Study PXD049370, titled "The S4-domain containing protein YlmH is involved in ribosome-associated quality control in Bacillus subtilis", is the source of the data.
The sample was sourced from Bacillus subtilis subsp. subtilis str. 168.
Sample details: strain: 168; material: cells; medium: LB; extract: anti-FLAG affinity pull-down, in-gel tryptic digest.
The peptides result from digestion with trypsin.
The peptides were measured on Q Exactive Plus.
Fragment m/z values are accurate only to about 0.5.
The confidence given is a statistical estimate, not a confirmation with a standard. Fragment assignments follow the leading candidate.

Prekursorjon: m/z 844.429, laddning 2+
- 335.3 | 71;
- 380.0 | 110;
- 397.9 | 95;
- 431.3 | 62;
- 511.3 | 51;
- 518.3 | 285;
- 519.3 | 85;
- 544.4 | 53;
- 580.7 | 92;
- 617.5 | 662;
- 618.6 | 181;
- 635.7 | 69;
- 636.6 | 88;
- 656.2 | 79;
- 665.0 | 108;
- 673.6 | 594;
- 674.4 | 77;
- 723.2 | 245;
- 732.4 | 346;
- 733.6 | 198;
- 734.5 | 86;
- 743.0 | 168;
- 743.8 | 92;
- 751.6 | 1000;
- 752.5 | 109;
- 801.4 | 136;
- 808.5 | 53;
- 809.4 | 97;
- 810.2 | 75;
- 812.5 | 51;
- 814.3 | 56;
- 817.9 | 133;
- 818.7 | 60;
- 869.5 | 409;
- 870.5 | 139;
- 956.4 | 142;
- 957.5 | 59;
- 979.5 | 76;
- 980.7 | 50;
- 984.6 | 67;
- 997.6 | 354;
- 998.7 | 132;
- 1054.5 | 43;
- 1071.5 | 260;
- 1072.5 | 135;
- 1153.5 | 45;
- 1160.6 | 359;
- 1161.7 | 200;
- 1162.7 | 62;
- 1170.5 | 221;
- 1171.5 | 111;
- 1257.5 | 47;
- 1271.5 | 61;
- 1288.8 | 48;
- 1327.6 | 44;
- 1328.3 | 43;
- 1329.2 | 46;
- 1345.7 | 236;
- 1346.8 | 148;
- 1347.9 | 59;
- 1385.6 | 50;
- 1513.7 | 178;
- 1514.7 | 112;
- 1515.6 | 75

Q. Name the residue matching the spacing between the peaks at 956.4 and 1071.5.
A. They sit 115.1 apart, and that matches aspartate (D) (residue mass 115.0).

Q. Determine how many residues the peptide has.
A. 15 residues.

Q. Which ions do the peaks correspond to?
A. 431.3 = y3 +QKR, 518.3 = y4 +S, 617.5 = y5 +V, 732.4 = y6 +D, 869.5 = y7 +H, 997.6 = y8 +Q, 1160.6 = y9 +Y, 1288.8 = y10 +Q, 1345.7 = y11 +G, 673.6 = y11++, 723.2 = y12++ +V, 751.6 = y13++ +G, 956.4 = b9, 1071.5 = b10 +D, 1170.5 = b11 +V, 1257.5 = b12 +S, 1385.6 = b13 +Q, 1513.7 = b14 +K, 979.5 = y8-H2O, 511.3 = b6-NH3, 1054.5 = b10-NH3, 1153.5 = b11-NH3, 801.4 = b8-H2O or y14++, 519.3 = y4 isotope, 618.6 = y5 isotope, 870.5 = y7 isotope, 957.5 = b9 isotope, 980.7 = y8-H2O isotope, 998.7 = y8 isotope, 1072.5 = b10 isotope, 1161.7 = y9 isotope, 1171.5 = b11 isotope, 1346.8 = y11 isotope, 1514.7 = b14 isotope

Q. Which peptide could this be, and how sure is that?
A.
1. SVGVGQYQHDVSQKR (confident, 99%)

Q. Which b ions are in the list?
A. b9, b10, b11, b12, b13 and b14.

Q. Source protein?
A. Uncharacterized protein YdcI (ydcI, O31489), residues 459 to 473.